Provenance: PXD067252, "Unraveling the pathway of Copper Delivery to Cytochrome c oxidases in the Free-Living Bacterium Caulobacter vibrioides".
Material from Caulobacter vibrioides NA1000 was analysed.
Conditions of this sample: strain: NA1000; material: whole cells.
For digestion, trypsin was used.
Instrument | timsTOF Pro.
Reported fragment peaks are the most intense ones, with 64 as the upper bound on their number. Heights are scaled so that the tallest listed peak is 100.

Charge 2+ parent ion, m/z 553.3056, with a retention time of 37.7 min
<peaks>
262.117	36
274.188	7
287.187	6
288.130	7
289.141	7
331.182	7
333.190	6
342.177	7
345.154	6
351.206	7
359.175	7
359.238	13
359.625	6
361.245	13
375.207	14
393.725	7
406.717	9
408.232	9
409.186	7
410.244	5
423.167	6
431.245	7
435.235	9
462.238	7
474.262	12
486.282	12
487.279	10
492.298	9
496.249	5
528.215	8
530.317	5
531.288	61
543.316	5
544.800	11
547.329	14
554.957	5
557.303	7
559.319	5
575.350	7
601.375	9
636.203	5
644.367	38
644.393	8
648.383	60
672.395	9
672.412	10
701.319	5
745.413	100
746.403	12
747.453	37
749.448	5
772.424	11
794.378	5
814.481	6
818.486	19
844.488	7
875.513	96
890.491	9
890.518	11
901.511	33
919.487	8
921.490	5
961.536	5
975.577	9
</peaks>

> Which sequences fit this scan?
- GFGVTLGN[Deamidated]ALR [confident]

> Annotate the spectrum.
mz,ion
745.413,y7
531.288,y5
644.367,y6
262.117,b3
901.511,y9
359.238,y3
474.262,y4
544.800,parent-17^2
844.488,y8
462.238,b5
557.303,b6-18